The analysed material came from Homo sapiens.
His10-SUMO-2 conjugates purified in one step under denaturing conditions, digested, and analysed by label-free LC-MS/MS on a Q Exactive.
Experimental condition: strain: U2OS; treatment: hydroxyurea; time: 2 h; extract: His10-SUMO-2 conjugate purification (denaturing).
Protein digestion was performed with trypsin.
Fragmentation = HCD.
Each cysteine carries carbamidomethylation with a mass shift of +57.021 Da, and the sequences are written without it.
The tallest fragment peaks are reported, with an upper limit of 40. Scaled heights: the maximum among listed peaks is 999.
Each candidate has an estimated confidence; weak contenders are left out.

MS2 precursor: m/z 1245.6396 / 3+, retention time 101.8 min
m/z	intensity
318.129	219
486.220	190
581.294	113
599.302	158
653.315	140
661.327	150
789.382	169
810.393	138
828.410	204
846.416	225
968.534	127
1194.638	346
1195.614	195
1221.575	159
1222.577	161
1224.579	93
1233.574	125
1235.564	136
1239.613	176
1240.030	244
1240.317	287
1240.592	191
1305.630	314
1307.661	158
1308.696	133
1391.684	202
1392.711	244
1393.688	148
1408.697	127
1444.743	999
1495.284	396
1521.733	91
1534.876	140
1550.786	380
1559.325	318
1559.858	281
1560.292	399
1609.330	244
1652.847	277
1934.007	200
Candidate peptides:
* TTDLSVQTPSADLEVQDGQVDVKLPEGPLPEGASLK isolated at M+1 (confidence 60%)
Neutral mass: 3733.897 Da (M+1 peak)
Peaks accounted for: 318.13 -> b3; 599.30 -> b6-H2O; 828.41 -> b8-H2O; 846.42 -> b8; 968.53 -> y10; 1194.64 -> y12; 1239.61 -> precursor-NH3+++; 1308.70 -> y25-NH3++; 1444.74 -> y28++; 1495.28 -> y29++; 1534.88 -> y15; 1550.79 -> y30-NH3++; 1559.33 -> y30++